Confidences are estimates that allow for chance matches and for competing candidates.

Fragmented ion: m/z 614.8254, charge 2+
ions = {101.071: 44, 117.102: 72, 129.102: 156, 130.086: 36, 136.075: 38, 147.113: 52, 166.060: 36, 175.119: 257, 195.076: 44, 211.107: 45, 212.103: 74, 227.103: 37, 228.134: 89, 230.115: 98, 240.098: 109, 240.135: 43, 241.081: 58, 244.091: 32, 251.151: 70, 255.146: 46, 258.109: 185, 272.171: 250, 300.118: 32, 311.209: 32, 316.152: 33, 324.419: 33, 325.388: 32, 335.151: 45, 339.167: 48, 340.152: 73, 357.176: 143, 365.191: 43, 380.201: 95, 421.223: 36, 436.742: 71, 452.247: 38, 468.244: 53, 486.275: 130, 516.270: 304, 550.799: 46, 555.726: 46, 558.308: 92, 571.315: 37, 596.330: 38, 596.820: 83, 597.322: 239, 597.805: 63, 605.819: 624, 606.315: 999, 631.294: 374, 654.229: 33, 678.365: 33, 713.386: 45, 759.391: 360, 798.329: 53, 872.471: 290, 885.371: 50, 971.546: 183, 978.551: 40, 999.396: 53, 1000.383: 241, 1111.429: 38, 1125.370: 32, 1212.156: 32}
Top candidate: QEVLKDGFHR (high, 99%)
Mods: none
Elemental formula: C54H85N17O16
Calculated monoisotopic mass: 1227.6360 Da
Mass error: +0.2 ppm
Explained intensity: 64%
Precursor neutral mass: 1227.636 Da
Peak identities:
a1	101.071
y1	175.119
a2	230.115
b2-H2O	240.098
b2-NH3	241.081
b2	258.109
y5²⁺	316.152
b3-H2O	339.167
b3-NH3	340.152
b3	357.176
y6²⁺	380.201
y7²⁺	436.742
b4-H2O	452.247
y8²⁺	486.275
y4	516.270
y9²⁺	550.799
parent-H2O²⁺	605.819
parent-NH3²⁺	606.315
y5	631.294
b6	713.386
y6	759.391
y7	872.471
y8	971.546

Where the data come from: Recorded for this sample: run type: standard. The peptide ions were fragmented by HCD. These are synthetic peptides, not a digest.